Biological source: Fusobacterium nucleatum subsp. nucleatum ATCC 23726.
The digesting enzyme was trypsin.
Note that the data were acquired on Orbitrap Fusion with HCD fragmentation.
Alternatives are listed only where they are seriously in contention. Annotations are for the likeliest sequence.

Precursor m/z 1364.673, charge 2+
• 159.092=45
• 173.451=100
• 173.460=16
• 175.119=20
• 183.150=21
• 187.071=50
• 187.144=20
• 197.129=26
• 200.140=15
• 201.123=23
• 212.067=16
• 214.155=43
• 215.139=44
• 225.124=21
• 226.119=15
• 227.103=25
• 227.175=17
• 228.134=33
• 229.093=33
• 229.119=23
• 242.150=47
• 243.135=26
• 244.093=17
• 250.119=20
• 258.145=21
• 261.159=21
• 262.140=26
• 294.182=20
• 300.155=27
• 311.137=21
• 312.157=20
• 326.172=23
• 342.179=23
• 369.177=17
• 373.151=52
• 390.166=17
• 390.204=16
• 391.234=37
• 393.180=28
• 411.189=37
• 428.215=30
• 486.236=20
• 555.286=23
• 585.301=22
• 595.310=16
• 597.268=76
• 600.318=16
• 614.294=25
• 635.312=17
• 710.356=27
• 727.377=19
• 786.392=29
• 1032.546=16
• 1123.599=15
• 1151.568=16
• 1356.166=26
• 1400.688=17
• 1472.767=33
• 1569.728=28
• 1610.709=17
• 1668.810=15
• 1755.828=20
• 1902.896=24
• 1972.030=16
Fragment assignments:
  597.268 b5-NH3+
  373.151 internal-GEW
  242.150 b2+
  159.092 immonium W
  214.155 a2+
  411.189 b4-NH3+
  428.215 b4+
  1569.728 y14+
  393.180 y3+
  710.356 b6-NH3+
  300.155 internal-IGE
  1356.166 prec-NH3++
  262.140 y2+
  614.294 b5+
  1902.896 y17+
  225.124 b2-NH3+
  1755.828 y16+
  486.236 internal-IGEW
  727.377 b6+
  635.312 y5+
  1668.810 y15+
Candidate: QIGEWIVFSVGGGTIRDYDELMDK (prob. 0.90)
Modifications: none
Theoretical neutral mass: 2727.3214 Da
Intensity explained: 39%
Backbone bonds with an ion: 11 of 23
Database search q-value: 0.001
Species: Fusobacterium nucleatum
Measured neutral mass: 2727.331 Da
Order not shown by the fragments: Q1-I2, G3-E4, G11-D19, E20-L21, D23-K24